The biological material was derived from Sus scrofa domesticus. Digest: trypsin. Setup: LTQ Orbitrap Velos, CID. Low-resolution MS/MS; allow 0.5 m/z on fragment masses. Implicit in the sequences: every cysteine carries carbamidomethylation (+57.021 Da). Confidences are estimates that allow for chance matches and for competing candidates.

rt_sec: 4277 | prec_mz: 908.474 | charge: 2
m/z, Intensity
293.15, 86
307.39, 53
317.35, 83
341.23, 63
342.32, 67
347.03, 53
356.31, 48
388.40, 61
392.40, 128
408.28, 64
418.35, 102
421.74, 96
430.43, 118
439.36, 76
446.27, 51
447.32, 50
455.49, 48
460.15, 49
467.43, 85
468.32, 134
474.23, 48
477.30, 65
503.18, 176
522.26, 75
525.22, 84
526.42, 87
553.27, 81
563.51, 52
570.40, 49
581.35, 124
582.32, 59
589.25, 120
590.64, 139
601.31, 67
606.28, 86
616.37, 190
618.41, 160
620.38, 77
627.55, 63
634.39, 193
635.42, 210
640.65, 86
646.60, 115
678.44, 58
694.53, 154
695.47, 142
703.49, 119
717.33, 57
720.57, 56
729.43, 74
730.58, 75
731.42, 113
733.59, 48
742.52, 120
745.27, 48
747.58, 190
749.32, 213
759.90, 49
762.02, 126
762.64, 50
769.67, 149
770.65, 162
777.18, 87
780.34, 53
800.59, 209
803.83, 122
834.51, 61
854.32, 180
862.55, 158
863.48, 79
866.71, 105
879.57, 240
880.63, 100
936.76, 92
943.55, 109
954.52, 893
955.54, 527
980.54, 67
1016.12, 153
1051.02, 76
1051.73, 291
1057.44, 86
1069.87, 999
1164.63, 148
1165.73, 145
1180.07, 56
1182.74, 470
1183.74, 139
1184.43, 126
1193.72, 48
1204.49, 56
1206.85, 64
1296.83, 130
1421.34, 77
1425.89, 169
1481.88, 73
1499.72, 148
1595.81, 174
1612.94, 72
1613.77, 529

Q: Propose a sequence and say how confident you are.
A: EYVELLDGPPGSEIIGK
Conf.: 99%
Also possible: none close

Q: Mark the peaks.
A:
y3 317.35
y4 430.43
y6 646.60
y7 703.49
y8 800.59
y10 954.52
y11 1069.87
y12 1182.74
y15++ 762.64
b2 293.15
b3 392.40
b5 634.39
b6 747.58
b7 862.55
b14 1499.72
b15 1612.94
y9-H2O 879.57
y11-H2O 1051.73
y12-H2O 1164.63
b4-H2O 503.18
b5-H2O 616.37
b6-H2O 729.43
b14-H2O 1481.88
a5 606.28
a7 834.51
b7 M+1 863.48
y9-H2O M+1 880.63
y10 M+1 955.54
y12 M+1 1183.74